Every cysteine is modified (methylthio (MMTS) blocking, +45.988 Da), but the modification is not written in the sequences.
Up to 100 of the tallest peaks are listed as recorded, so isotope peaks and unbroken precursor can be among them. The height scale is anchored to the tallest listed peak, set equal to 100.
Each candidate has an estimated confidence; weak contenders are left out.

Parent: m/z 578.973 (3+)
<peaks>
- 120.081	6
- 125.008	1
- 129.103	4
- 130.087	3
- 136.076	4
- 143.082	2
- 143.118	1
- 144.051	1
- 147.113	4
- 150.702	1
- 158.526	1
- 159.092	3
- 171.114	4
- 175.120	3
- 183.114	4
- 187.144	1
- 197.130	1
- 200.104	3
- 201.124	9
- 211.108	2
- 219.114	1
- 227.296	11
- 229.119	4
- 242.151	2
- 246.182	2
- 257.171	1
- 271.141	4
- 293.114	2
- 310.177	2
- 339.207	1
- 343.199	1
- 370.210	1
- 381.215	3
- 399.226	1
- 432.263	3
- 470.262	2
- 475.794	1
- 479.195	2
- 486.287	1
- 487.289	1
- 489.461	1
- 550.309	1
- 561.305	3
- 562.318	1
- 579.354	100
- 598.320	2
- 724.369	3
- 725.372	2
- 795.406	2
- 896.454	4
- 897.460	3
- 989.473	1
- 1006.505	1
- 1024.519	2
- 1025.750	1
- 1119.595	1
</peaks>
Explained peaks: 147.11 y1, 246.18 y2, 432.26 y3, 561.31 y4, 724.37 y5, 795.41 y6, 896.45 y7, 1024.52 y8, 229.12 b2, 399.23 b4, 470.26 b5, 598.32 b6, 129.10 y1-H2O, 130.09 y1-NH3, 1006.51 y8-H2O, 1119.60 y9-H2O, 211.11 b2-H2O, 310.18 b3-H2O, 381.22 b4-H2O, 201.12 a2, 143.08 int. AA, 143.12 int. VA-CO, 171.11 int. VA, 200.10 int. AQ, 242.15 int. QL, 271.14 int. AAQ, 293.11 int. YE, 343.20 int. LQT, 370.21 int. QLQ, 479.20 int. YEW, 136.08 immonium Y, 159.09 immonium W, 725.37 y5 M+1, 897.46 y7 M+1
Proposed peptide: EVVAAQLQTAYEWVK 0.99
Molecular formula: C80H123N19O24
Bond coverage: 12 of 14
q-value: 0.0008
Measured neutral mass: 1733.897 Da

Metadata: Sample species: Arabidopsis thaliana. Sample details: strain: Col-0; material: seedlings, 7-day-old; extract: streptavidin pull-down of biotinylated proteins, on-bead trypsin digest. Protein cleavage by trypsin. Instrument = Orbitrap Exploris 480; fragmentation = HCD.